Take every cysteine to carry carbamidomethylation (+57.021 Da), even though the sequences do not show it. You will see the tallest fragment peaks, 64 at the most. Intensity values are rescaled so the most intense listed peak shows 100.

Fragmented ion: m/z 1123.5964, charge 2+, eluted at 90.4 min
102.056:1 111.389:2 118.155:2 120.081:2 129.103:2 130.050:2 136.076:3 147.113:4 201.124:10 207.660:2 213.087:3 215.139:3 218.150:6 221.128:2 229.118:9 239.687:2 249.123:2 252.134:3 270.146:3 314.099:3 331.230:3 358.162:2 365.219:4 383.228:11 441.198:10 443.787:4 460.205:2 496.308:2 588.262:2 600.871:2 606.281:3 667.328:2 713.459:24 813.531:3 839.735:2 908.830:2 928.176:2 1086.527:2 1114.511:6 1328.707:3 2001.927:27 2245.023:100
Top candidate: DLETFLSLAAEEDVPATLIAK
Conf.: 0.90
Mods: none | Formula: C101H164N22O35 | Monoisotopic mass: 2245.1729 Da | Backbone bonds with an ion: 7 of 20 | Neutral mass: 2245.178 Da | Residues the ladder does not order: D1-L2, T4-F5, L6-V14, P15-L18
Explained peaks: 147.113 is y1; 218.150 is y2; 331.230 is y3; 713.459 is y7; 229.118 is b2; 358.162 is b3; 606.281 is b5; 129.103 is y1-H2O; 441.198 is b4-H2O; 588.262 is b5-H2O; 201.124 is a2; 252.134 is int PAT-H2O; 270.146 is int PAT; 383.228 is int PATL; 102.056 is imm. E; 120.081 is imm. F

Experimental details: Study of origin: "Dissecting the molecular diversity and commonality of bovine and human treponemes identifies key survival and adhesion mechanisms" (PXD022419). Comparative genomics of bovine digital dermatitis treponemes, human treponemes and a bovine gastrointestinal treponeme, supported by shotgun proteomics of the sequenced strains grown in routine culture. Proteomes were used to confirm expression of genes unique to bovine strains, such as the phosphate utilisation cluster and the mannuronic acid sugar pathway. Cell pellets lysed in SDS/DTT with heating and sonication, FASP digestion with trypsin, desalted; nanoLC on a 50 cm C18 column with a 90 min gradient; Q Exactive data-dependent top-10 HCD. The sample: material: cell pellet. Peptides were produced with trypsin as the protease. Measurements were performed with Q Exactive as the instrument.